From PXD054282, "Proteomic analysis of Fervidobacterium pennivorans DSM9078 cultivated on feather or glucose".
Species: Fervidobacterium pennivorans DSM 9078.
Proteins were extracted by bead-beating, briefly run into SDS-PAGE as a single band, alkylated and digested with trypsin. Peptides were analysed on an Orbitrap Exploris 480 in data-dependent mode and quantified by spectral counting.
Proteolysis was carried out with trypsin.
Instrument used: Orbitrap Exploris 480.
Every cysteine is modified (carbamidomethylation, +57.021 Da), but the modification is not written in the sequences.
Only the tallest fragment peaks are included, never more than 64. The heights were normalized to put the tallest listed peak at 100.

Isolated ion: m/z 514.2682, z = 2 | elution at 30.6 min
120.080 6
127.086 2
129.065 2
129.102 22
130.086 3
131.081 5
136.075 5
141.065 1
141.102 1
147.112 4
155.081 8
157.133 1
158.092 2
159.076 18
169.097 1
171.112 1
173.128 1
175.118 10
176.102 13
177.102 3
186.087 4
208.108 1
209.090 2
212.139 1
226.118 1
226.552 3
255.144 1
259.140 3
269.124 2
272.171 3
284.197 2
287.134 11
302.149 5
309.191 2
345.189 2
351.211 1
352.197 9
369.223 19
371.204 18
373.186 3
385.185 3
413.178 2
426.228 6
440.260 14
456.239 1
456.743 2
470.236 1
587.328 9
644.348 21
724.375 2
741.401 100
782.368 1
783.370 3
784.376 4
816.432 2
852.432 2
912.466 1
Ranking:
* TGQPGFAPPR	very strong
PTMs: none
Formula: C46H70N14O13
Calculated mass: 1026.5247 Da
Share of listed intensity explained: 75%
Cleavages seen: 8 of 9
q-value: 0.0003
Precursor neutral mass: 1026.522 Da
Order not fixed by the main ion series: T1-G2
Ions assigned:
175.118	y1+
272.171	y2+
369.223	y3+
440.260	y4+
587.328	y5+
644.348	y6+
741.401	y7+
371.204	y7++
159.076	b2+
287.134	b3+
158.092	y1-NH3+
255.144	y2-NH3+
351.211	y3-H2O+
352.197	y3-NH3+
724.375	y7-NH3+
852.432	y8-NH3+
141.065	b2-H2O+
269.124	b3-H2O+
131.081	a2+
259.140	a3+
127.086	internal PG-CO
141.102	internal AP-CO
155.081	internal PG
169.097	internal AP
186.087	internal GQ
226.118	internal QP
302.149	internal PGF
373.186	internal PGFA
470.236	internal PGFAP
120.080	immonium F